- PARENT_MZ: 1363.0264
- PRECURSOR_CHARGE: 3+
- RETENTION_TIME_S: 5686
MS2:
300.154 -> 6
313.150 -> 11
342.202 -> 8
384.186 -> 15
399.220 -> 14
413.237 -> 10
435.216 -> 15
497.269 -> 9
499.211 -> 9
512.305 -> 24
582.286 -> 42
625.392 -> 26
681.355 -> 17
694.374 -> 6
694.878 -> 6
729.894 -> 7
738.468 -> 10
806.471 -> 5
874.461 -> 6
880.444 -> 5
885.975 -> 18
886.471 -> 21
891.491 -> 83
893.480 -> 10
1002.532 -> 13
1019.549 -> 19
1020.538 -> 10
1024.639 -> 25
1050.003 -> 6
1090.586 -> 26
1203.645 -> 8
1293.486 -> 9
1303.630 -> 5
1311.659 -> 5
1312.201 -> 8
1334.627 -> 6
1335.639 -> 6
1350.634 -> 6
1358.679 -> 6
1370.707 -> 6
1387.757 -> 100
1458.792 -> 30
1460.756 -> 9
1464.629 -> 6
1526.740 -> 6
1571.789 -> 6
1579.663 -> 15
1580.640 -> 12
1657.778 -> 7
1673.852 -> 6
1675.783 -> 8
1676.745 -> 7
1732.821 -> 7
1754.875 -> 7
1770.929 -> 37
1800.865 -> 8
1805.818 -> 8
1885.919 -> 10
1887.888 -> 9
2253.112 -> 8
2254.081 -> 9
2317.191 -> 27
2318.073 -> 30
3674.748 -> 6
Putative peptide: IDLAVLLGKTPSSM[+15.9949]ENDSSNLDPSQAPSLAQPLVFSNSK (90%)
Elemental formula: C176H288N46O63S
Precursor error: +2.6 ppm
Intensity explained: 67%
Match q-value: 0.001
Marked peaks: DLA internal = 300.154 | PSQ internal = 313.150 | b3 = 342.202 | PSQA internal = 384.186 | DLAV internal = 399.220 | b4 = 413.237 | y4 = 435.216 | PSLAQ internal = 497.269 | b5 = 512.305 | y5 = 582.286 | b6 = 625.392 | y6 = 681.355 | y13++ = 694.374 | y13++ 13C = 694.878 | y14++ = 729.894 | b7 = 738.468 | y8-NH3 = 874.461 | y17++ = 885.975 | y17++ 13C = 886.471 | y8 = 891.491 | y9-NH3 = 1002.532 | y9 = 1019.549 | b10 = 1024.639 | y10 = 1090.586 | b26++ = 1350.634 | y13 = 1387.757 | y14 = 1458.792 | y17 = 1770.929 | b22-CH4SO = 2253.112

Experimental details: The sample material stems from Mus musculus. Sample conditions: strain: NRAS-mutated mouse melanoma cells; material: cultured melanoma cells; medium: HAM F-12 with 10% fetal bovine serum; extract: anti-ARAF immunoprecipitation, on-bead tryptic digest. Digestion of the proteins employed trypsin. The instrument in this experiment was Q Exactive HF-X; ions were fragmented by HCD.